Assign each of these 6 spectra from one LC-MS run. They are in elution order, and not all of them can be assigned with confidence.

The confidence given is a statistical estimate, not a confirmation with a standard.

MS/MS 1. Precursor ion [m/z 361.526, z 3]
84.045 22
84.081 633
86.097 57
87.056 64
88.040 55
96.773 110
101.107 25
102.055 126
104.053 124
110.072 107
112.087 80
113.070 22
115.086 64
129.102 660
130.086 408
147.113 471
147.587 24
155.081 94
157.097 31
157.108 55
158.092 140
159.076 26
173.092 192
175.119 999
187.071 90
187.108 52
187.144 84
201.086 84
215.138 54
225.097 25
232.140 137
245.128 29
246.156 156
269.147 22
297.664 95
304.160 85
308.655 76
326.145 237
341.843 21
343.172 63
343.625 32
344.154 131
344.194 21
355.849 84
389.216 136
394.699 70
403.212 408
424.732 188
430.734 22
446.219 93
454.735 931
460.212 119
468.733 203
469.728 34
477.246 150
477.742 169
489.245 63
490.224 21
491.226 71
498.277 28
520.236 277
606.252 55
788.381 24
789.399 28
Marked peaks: -
Best match: not identified

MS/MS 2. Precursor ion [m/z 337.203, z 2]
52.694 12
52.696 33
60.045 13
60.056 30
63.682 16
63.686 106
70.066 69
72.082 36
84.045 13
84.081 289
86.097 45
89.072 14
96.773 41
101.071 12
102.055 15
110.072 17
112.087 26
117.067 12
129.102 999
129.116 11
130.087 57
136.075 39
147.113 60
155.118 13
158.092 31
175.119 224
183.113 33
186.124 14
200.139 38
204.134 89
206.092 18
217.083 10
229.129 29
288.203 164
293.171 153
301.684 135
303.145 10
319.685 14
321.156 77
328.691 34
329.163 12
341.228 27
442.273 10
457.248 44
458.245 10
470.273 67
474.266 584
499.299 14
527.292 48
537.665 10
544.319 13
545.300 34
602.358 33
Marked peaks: {"84.045": "imm. Q-NH3", "84.081": "imm. K-NH3", "101.071": "imm. Q", "129.102": "y1-H2O+", "130.087": "y1-NH3+", "147.113": "y1+", "183.113": "b2-NH3+", "186.124": "y2-H2O+", "200.139": "b2+", "204.134": "y2+", "328.691": "precursor-NH3++", "442.273": "a5+", "470.273": "b5+", "474.266": "y5+", "499.299": "a6+", "527.292": "b6+", "545.300": "y6+"}
Best match: KAAAQGK
ID confidence: 90%
Close rivals: n/a
Modified residues: none
Elemental formula: C28H52N10O9

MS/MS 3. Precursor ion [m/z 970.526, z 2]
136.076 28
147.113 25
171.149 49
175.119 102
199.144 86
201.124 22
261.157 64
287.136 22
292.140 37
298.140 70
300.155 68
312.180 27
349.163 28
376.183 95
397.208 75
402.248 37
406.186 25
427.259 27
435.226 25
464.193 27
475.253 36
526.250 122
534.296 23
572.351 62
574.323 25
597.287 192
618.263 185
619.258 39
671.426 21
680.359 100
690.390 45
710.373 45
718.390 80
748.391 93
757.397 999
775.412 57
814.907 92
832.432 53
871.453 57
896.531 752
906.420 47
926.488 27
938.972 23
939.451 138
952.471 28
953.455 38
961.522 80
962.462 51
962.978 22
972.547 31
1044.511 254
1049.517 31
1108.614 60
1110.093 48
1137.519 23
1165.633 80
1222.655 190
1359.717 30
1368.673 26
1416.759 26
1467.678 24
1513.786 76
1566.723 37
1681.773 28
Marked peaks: {"171.149": "a2+", "175.119": "y1+", "199.144": "b2+", "292.140": "PGH internal", "349.163": "PGHG internal", "402.248": "y4+", "406.186": "PGHGG internal", "427.259": "b4+", "572.351": "y6+", "671.426": "y7+", "680.359": "y15++", "690.390": "a7+", "718.390": "b7+", "748.391": "y17-H2O++", "757.397": "y17++", "775.412": "b8+", "814.907": "y18++", "832.432": "b9+", "871.453": "y19++", "896.531": "y10+", "961.522": "precursor-H2O++", "1044.511": "b11+", "1108.614": "y12+", "1165.633": "y13+", "1222.655": "y14+", "1359.717": "y15+", "1513.786": "y17+"}
Best match: VVIDPGHGGPDPGAVGIGGLR
ID confidence: 99%
Close rivals: n/a
Modified residues: none
Elemental formula: C85H138N26O26

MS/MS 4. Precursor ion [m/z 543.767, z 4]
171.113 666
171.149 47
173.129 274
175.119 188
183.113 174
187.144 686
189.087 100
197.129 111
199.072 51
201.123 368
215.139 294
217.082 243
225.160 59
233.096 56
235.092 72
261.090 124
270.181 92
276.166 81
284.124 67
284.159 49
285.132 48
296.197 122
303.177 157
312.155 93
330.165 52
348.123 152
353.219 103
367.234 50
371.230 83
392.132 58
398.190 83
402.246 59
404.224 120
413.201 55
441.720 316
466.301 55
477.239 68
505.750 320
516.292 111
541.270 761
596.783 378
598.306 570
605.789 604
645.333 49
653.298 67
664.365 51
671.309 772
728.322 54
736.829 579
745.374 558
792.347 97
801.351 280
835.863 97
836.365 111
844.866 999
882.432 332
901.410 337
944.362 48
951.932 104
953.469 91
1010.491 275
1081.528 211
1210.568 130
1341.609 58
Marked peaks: {"171.113": "b2+", "173.129": "VT-CO internal", "175.119": "y1+", "183.113": "VT-H2O internal", "187.144": "TL-CO internal", "189.087": "SE-CO internal", "197.129": "TL-H2O internal", "199.072": "SE-H2O internal", "201.123": "VT internal", "215.139": "TL internal", "217.082": "SE internal", "233.096": "EM-CO internal", "261.090": "EM internal", "270.181": "b3+", "276.166": "y2+", "285.132": "HF internal", "312.155": "LSE-H2O internal", "330.165": "LSE internal", "348.123": "SEM internal", "353.219": "b4-H2O+", "371.230": "b4+", "392.132": "EMM internal", "404.224": "y3+", "441.720": "y7++", "466.301": "b5-H2O+", "477.239": "y8++", "505.750": "y9++", "541.270": "y10++", "596.783": "y11-H2O++", "598.306": "y5+", "605.789": "y11++", "671.309": "y12++", "728.322": "y13-NH3++", "736.829": "y13++", "745.374": "y6+", "792.347": "y14-H2O++", "801.351": "y14++", "835.863": "y15-H2O++", "836.365": "y15-H2O++ M+1", "844.866": "y15++", "882.432": "y7+", "901.410": "y16++", "951.932": "y17++", "953.469": "y8+", "1010.491": "y9+", "1081.528": "y10+", "1210.568": "y11+", "1341.609": "y12+"}
Best match: AVVTLSEMMEAGAHFGHQTR
ID confidence: 99%
Close rivals: n/a
Modified residues: none
Elemental formula: C92H146N28O29S2

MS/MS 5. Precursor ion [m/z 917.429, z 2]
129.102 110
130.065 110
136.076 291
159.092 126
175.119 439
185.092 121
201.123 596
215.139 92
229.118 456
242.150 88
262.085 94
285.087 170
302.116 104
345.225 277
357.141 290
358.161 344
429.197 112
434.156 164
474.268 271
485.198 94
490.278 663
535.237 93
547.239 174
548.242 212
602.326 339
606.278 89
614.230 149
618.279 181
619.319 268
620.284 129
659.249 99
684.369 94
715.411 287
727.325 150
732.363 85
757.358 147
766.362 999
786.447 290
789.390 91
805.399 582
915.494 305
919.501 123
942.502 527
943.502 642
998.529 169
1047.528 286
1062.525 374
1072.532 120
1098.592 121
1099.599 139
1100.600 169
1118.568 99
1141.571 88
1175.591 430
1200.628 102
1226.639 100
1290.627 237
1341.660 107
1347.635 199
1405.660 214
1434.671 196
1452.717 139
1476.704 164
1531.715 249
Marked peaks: {"175.119": "y1+", "201.123": "a2+", "229.118": "b2+", "345.225": "y3+", "358.161": "b3+", "429.197": "b4+", "474.268": "y4+", "602.326": "y5+", "659.249": "b6+", "715.411": "y6+", "786.447": "y7+", "915.494": "y8+", "998.529": "y9-CH4SO+", "1062.525": "y9+", "1226.639": "y11-CH4SO+", "1290.627": "y11+", "1341.660": "y12-CH4SO+", "1405.660": "y12+", "1476.704": "y13+"}
Best match: DLEADDLM(+15.99)EALQEGLR
ID confidence: 99%
Close rivals: n/a
Modified residues: oxidation on M8
Elemental formula: C75H124N20O31S

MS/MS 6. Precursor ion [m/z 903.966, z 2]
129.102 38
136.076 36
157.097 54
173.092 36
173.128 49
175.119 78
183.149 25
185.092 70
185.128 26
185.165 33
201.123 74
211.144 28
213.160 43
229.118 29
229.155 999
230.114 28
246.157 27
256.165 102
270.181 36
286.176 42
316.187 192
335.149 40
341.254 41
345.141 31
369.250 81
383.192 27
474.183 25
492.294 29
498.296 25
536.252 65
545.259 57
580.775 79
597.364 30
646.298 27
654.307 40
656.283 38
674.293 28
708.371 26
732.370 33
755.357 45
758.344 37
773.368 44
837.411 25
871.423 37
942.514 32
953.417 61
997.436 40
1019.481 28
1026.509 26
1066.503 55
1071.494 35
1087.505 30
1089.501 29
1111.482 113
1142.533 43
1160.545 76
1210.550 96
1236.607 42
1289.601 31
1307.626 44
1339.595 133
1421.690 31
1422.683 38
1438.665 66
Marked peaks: {"129.102": "a2+", "157.097": "b2+", "175.119": "y1+", "246.157": "y2+", "256.165": "b3+", "270.181": "GVL internal", "341.254": "a4+", "369.250": "b4+", "492.294": "y4+", "597.364": "b6+", "708.371": "y6+", "837.411": "y7+", "997.436": "y8+", "1111.482": "y9+", "1210.550": "y10+", "1339.595": "y11+", "1438.665": "y12+"}
Best match: VGVLVEVNC(+57.02)ETDFVAR
ID confidence: 90%
Close rivals: n/a
Modified residues: carbamidomethylation on C9
Elemental formula: C78H127N21O26S

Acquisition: Recorded for this sample: organism: Synechococcus; treatment: cyanophage infection. Cleavage enzyme: trypsin. How were the spectra acquired? On Q Exactive, using HCD.